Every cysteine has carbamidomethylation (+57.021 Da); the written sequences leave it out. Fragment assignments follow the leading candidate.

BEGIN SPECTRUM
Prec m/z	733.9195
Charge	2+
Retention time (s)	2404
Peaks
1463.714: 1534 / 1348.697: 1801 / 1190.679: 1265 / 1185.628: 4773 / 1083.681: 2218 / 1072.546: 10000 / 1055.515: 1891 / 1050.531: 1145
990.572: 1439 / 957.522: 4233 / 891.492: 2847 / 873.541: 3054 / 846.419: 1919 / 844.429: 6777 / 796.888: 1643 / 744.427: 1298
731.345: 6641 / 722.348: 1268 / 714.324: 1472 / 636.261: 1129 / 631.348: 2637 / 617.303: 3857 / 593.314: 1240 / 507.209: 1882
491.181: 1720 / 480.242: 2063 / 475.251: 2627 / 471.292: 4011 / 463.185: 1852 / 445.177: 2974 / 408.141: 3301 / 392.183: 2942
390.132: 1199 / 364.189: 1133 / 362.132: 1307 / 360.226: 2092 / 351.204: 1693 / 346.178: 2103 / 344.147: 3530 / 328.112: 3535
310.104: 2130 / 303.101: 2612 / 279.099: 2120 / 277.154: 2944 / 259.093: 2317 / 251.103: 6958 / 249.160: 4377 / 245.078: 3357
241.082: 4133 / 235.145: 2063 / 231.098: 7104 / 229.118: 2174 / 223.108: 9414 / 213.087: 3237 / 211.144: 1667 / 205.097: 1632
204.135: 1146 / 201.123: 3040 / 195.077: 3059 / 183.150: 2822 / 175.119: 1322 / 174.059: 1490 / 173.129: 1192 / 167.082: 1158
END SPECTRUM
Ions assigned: y2 (204.14), y4 (360.23), y5 (475.25), y7 (631.35), y8 (744.43), y9 (891.49), y10 (990.57), y12 (1190.68), b2 (277.15), b3 (364.19), b3-H2O (346.18), a2 (249.16)
Potential peptides:
* LYSIVFLGVN(deam)GVGK 90%
Modified residues: deamidation on N10 | Theoretical neutral mass: 1465.8181 Da | Matched intensity: 14% | Cleavages seen: 9 of 13 | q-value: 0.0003 | Precursor neutral mass: 1465.824 Da

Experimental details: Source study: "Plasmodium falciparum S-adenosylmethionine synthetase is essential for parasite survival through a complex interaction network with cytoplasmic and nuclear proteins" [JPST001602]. Protease for the digest: trypsin. The fragments were produced by HCD.